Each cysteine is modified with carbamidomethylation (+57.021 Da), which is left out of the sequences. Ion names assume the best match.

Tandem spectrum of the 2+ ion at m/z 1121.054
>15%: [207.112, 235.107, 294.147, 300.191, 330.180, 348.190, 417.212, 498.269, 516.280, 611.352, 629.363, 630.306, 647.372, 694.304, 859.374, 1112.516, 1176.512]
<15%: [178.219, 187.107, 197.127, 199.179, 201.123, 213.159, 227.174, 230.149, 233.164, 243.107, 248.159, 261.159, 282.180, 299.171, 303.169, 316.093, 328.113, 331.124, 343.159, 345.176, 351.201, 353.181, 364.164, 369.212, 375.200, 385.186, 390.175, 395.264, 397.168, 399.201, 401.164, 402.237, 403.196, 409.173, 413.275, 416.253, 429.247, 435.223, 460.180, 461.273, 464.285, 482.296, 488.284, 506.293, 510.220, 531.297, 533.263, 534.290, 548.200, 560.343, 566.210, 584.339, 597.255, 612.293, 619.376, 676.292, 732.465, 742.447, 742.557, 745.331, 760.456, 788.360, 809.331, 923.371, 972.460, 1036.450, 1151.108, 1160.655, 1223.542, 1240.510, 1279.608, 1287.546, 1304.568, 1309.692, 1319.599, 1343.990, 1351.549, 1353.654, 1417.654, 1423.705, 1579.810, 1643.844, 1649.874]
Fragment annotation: 294.147 y2 +M(ox)K, 409.173 y3 +D, 510.220 y4 +T, 597.255 y5 +S, 694.304 y6 +P, 809.331 y7 +D, 923.371 y8 +N, 1036.450 y9 +I, 1240.510 y11 +GM(ox), 235.107 b2 +SF, 348.190 b3 +I, 435.223 b4 +S, 534.290 b5 +V, 647.372 b6 +L, 760.456 b7 +I, 230.149 y2-64, 345.176 y3-64, 630.306 y6-64, 676.292 y6-18, 745.331 y7-64, 859.374 y8-64, 972.460 y9-64, 1176.512 y11-64, 1304.568 y12-64, 1351.549 y12-17, 1417.654 y13-64, 330.180 b3-18, 417.212 b4-18, 516.280 b5-18, 629.363 b6-18, 742.447 b7-18, 207.112 a2, 506.293 a5, 619.376 a6, 732.465 a7, 187.107 int(SV), 199.179 int(LI-28), 201.123 int(IS), 213.159 int(VL), 227.174 int(LI), 233.164 int(FI-28), 261.159 int(FI), 282.180 int(ISV-18), 299.171 int(LQG), 300.191 int(ISV), 343.159 int(IND), 401.164 int(DPST), 413.275 int(ISVL), 548.200 int(PSTDM(ox))
Assignment: SFISVLILQGM(ox)INDPSTDM(ox)K 0.99
Molecular formula: C97H161N23O33S2
Monoisotopic mass: 2240.1069 Da
Intensity explained: 69%
Bonds covered: 15 of 19
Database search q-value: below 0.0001
Protein's organism: Flavobacterium johnsoniae
Neutral mass: 2240.093 Da
Residues whose order the peaks leave open: S1-F2, L8-Q9, G10-M11, M19-K20

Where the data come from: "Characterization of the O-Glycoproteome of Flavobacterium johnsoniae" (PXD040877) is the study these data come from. The biological material was derived from Flavobacterium johnsoniae UW101. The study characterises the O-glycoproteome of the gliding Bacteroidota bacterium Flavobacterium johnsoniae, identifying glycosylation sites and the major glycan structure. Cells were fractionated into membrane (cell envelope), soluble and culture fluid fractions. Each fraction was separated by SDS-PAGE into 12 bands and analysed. The sample: strain: UW101; material: soluble fraction; extract: SDS-PAGE gel bands, trypsin digest. Protease for the digest: trypsin. Data were collected on Orbitrap Fusion Lumos.